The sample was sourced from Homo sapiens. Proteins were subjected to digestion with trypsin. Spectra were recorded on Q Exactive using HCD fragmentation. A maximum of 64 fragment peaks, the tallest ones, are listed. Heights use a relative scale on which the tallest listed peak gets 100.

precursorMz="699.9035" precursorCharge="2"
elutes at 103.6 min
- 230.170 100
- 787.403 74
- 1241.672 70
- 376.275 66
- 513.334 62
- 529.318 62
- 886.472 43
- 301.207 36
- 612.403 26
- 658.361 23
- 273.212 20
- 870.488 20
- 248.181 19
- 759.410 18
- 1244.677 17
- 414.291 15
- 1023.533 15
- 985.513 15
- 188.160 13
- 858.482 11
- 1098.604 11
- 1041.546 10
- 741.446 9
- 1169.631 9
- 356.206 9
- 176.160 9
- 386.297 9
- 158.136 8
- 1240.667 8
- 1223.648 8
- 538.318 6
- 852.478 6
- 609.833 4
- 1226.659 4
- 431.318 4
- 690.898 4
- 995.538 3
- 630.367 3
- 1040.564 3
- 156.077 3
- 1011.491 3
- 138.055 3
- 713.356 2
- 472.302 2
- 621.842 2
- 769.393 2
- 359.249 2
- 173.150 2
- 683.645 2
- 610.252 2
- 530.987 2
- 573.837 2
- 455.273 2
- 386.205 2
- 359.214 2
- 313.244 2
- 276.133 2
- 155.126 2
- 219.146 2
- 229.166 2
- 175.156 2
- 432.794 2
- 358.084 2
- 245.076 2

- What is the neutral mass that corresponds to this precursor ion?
  The neutral mass is 1397.792 Da, from (m/z − 1.00728) × 2.

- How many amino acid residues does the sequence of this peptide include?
  8 residues long.

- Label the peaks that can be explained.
    230.17 cleaved tag
  245.08 internal-DE
  273.21 a1
  301.21 b1
  359.25 y1-NH3
  376.28 y1
  386.30 a2
  414.29 b2
  513.33 y2
  529.32 b3
  612.40 y3
  630.37 a4
  658.36 b4
  690.90 parent-H2O²⁺
  741.45 y4
  759.41 a5
  769.39 b5-H2O
  787.40 b5
  852.48 y5-H2O
  858.48 a6
  870.49 y5
  886.47 b6
  985.51 y6
  995.54 a7
  1023.53 b7
  1098.60 y7

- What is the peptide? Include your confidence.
  (+229.16)-ALDEEVHK(+229.16) [99%]

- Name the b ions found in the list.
  b1, b2, b3, b4, b5, b6 and b7.

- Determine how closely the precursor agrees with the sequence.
  Calculation gives m/z 699.9033, hence an error of +0.3 ppm.

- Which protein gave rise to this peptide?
  Glutamine--fructose-6-phosphate aminotransferase [isomerizing] 1 (GFPT1, Q06210), residues 68 to 75.

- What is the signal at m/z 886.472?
  m/z 886.472 corresponds to b6, i.e. the first 6 residues (ALDEEV), charge 1+.